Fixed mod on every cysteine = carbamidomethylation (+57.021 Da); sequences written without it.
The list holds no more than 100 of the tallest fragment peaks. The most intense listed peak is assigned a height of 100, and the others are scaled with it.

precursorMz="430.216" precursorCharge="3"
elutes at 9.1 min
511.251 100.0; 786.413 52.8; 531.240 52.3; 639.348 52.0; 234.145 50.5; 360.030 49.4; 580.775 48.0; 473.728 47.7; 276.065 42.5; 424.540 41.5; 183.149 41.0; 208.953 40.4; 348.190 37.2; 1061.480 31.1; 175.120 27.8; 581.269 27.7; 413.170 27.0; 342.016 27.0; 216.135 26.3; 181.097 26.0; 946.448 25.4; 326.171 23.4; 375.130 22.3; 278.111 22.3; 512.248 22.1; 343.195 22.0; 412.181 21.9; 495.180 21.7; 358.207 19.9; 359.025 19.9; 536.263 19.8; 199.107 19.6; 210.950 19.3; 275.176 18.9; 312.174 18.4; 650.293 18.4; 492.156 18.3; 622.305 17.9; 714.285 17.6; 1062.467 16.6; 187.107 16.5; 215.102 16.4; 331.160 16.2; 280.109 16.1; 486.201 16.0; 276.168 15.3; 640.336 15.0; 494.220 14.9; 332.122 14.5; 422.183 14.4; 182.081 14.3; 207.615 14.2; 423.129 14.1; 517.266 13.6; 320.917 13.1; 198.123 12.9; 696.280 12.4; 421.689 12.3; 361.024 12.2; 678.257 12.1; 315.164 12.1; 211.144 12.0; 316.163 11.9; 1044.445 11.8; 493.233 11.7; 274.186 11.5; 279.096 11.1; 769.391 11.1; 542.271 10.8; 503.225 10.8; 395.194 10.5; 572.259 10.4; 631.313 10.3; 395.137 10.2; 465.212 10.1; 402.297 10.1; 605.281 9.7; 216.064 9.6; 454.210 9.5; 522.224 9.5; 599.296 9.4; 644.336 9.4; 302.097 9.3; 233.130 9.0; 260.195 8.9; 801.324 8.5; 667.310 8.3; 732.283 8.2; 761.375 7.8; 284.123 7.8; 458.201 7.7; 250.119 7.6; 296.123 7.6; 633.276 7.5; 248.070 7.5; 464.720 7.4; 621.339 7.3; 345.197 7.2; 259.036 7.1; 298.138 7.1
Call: KVDCFKYNSK [almost certain, 99%]
Modified residues: only the fixed ones
Theoretical neutral mass: 1287.6282 Da
Matched intensity: 48%
Neutral mass: 1287.626 Da
Order not shown by the fragments: S9-K10
Fragment annotation: 234.145 y2, 348.190 y3, 511.251 y4, 639.348 y5, 786.413 y6, 946.448 y7, 473.728 y7++, 1061.480 y8, 531.240 y8++, 580.775 y9++, 343.195 b3, 503.225 b4, 650.293 b5, 216.135 y2-H2O, 331.160 y3-NH3, 493.233 y4-H2O, 494.220 y4-NH3, 621.339 y5-H2O, 769.391 y6-NH3, 464.720 y7-H2O++, 465.212 y7-NH3++, 1044.445 y8-NH3, 572.259 y9-NH3++, 211.144 b2-NH3, 326.171 b3-NH3, 486.201 b4-NH3, 633.276 b5-NH3, 761.375 b6-NH3, 622.305 a5, 424.540 precursor-NH3+++, 187.107 int. VD-CO, 215.102 int. VD, 248.070 int. DC-CO, 250.119 int. YN-CO, 276.065 int. DC, 278.111 int. YN

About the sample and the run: The sample is from Mustela nigripes. Experimental condition: material: semen (pooled by diet group); method: C18 nanoLC 60 min, Orbitrap Exploris 480, data-dependent acquisition. Digested with trypsin.